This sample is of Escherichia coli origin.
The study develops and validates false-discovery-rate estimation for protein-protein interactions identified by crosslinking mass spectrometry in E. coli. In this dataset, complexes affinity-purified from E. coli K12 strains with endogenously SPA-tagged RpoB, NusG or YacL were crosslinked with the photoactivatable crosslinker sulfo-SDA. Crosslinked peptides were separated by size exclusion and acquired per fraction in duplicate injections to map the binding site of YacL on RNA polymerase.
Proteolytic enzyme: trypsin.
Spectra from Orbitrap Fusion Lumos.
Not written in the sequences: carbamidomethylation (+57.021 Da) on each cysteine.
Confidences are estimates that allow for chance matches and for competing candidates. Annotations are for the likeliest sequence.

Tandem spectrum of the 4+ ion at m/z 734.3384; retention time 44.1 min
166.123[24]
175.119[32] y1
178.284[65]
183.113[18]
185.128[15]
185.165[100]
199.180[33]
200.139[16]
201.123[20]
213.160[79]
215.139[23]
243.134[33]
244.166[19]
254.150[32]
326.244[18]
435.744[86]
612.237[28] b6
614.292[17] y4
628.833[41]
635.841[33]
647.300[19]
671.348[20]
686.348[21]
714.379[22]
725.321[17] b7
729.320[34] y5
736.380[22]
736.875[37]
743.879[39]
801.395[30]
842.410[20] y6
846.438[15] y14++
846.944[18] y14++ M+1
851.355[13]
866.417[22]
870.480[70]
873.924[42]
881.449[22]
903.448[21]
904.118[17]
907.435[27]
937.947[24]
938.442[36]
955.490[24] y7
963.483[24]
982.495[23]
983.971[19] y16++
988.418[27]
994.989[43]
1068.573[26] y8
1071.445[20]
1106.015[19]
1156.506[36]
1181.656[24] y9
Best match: HNESGSLGGEDCGSTQHILLLDEFYR
ID confidence: very likely
Mods: only the fixed ones
Molecular formula: C124H188N36O45S
Calculated mass: 2933.3250 Da
Error: -0.2 ppm
Intensity explained: 17%
Cleavages seen: 11 of 25
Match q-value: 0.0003
Protein match: Adenylate cyclase (cyaA, Q8XAP1)
Protein's organism: Escherichia coli
Observed mass: 2933.324 Da
Stretches of unproven order: H1-S6, G8-E10, D11-C12, G13-H17, E23-Y25